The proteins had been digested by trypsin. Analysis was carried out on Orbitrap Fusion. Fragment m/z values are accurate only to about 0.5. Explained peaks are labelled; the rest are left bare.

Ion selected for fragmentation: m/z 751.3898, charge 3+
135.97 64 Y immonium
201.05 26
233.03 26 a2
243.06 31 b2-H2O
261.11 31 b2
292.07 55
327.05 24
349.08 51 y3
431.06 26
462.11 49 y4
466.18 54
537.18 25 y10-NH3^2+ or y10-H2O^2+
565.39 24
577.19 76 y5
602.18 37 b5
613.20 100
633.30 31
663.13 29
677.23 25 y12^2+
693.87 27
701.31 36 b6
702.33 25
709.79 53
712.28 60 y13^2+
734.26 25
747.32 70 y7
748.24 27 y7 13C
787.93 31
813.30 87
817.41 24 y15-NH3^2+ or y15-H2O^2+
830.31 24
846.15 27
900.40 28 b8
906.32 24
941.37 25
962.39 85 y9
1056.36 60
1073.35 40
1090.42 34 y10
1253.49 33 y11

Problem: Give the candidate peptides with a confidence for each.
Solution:
1. FLVNQVQAVYQSQGIDISDK (99%)

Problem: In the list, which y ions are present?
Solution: y3, y4, y5, y7, y9, y10, y11, y12 and y13.